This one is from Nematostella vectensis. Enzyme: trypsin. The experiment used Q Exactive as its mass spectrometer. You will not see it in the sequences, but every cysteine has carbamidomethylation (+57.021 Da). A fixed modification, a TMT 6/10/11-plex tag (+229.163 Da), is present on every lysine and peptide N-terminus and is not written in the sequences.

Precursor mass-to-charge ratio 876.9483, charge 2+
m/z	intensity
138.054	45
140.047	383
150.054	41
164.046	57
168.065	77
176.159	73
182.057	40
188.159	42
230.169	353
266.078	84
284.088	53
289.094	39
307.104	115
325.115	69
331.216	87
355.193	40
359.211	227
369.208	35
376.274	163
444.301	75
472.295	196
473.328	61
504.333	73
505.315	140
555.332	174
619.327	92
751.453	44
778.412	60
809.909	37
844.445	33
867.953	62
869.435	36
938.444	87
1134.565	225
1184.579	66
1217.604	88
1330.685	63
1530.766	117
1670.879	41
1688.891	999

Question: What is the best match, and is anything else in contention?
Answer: ELM(ox)PVCGTDQ(deam)K 0.98

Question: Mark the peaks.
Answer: intact tag (230.169); a1+ (331.216); b1+ (359.211); y1+ (376.274); a2+ (444.301); b2+ (472.295); y2+ (505.315); b3-CH4SO+ (555.332); b3+ (619.327); b5-CH4SO+ (751.453); y5+ (778.412); y6+ (938.444); y8+ (1134.565); b9-CH4SO+ (1184.579); y9-CH4SO+ (1217.604); y10-CH4SO+ (1330.685)

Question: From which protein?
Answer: Kazal-like domain-containing protein (NEMVEDRAFT_v1g113651, A7SCV8), residues 16 to 26.